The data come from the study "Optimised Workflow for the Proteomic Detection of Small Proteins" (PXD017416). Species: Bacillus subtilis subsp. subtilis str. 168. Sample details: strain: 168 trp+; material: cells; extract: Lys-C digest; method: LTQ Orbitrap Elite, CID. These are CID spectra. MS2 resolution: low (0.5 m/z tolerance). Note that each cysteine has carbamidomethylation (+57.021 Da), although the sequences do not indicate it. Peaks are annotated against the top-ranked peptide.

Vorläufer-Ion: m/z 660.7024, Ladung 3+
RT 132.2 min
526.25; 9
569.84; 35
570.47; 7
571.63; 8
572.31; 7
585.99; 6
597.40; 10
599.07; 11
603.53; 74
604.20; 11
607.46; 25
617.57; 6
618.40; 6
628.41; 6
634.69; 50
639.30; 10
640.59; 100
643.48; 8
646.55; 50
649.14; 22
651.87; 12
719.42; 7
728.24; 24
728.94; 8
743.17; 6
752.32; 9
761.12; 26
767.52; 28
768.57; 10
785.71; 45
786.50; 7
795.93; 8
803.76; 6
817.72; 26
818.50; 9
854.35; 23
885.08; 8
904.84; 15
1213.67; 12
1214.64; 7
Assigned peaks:
- 767.52: y7
- 571.63: y10 2+ +RFA
- 728.24: y13 2+ +TVI
- 785.71: y14 2+ +D
- 854.35: y15 2+ +H
- 569.84: y15 3+
- 904.84: y16 2+ +T
- 603.53: y16 3+
- 526.25: b4
- 1213.67: b10
- 607.46: b10 2+
- 761.12: b13 2+ +PPL
- 817.72: b14 2+ +I
- 768.57: y7 M+1
- 1214.64: b10 M+1
Ranked matches:
- (carb)-ETHDTVIRFAPPLIISK: 75%